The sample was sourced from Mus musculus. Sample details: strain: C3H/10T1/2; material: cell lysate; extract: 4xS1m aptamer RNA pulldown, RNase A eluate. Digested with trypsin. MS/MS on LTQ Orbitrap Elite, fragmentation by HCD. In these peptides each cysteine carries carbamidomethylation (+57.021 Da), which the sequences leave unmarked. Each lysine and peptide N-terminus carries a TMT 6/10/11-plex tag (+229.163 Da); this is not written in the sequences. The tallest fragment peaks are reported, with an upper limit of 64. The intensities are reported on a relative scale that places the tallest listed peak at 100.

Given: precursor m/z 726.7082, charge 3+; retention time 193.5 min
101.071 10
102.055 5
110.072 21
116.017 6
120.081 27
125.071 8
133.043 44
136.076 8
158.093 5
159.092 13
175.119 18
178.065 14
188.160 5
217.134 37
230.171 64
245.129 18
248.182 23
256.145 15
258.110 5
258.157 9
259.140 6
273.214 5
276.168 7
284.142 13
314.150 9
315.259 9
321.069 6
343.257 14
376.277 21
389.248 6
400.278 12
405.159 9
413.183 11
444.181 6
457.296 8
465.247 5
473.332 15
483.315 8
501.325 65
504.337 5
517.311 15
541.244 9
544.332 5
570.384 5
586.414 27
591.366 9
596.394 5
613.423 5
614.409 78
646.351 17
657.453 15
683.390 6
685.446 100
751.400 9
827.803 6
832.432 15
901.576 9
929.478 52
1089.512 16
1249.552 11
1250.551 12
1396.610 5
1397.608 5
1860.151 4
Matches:
1. LGTLAPFCCPWEQLTR, secure, 99%
PTMs: only the fixed ones; Formula: C95[13C]4H153N24[15N]O26S2; Monoisotopic mass: 2177.0965 Da; Error: +2.9 ppm; Explained intensity: 81%; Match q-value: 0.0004; From protein: Processing of 1, ribonuclease P/MRP family, (S. cerevisiae) (Pop1, Q8K205); Protein positions: 728-743; Taxon: Mus musculus; Neutral mass: 2177.103 Da; Residues whose order the peaks leave open: none
Fragment assignments:
- 685.446: b5
- 614.409: b4
- 501.325: b3
- 230.171: cleaved tag
- 929.478: y7
- 133.043: imm(C(cam))
- 217.134: int(PF-28)
- 120.081: imm(F)
- 586.414: a4
- 175.119: y1
- 245.129: int(PF)
- 646.351: y5
- 1089.512: y8
- 256.145: int(PW-28)
- 517.311: y4
- 473.332: a3
- 657.453: a5
- 832.432: y6
- 343.257: b1
- 284.142: int(PW)
- 159.092: imm(W)
- 1250.551: y9 isotope
- 400.278: b2
- 1249.552: y9
- 413.183: int(PWE)
- 101.071: imm(Q)
- 541.244: int(PWEQ)
- 258.157: y2-18
- 315.259: a1
- 405.159: int(PFC)
- 483.315: b3-18
- 276.168: y2
- 389.248: y3
- 321.069: int(CC)
- 259.140: y2-17
- 158.093: y1-17
- 1397.608: y10 isotope
- 1396.610: y10
- 258.110: int(EQ)
- 465.247: y7^2+
- 102.055: imm(E)
- 596.394: b4-18